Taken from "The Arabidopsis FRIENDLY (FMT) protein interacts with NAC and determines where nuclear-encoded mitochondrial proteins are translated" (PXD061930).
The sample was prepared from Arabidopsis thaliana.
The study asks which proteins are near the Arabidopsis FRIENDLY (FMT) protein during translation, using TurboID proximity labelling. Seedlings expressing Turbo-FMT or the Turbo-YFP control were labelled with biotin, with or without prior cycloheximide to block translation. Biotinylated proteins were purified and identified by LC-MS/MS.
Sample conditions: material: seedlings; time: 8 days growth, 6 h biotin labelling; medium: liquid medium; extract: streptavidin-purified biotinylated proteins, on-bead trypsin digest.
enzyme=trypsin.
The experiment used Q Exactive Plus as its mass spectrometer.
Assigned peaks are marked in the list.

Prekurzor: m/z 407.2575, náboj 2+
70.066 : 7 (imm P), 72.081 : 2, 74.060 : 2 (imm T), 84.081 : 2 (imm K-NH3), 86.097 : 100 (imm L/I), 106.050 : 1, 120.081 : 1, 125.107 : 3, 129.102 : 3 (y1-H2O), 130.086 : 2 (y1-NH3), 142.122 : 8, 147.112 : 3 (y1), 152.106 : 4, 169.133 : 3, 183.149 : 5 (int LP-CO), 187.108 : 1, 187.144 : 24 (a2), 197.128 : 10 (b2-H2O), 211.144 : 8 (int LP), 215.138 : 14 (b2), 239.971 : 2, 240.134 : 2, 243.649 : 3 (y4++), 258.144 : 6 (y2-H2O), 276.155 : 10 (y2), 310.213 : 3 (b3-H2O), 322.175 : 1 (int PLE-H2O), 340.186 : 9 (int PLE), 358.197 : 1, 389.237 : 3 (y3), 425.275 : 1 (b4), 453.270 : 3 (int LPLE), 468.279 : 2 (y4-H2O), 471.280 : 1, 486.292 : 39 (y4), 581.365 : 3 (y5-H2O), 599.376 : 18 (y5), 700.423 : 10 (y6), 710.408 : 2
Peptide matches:
  LTLPLEK	0.99
Elemental formula: C38H68N8O11
Calculated monoisotopic mass: 812.5008 Da
Error: -0.4 ppm
Matched intensity: 90%
Cleavages seen: 6 of 6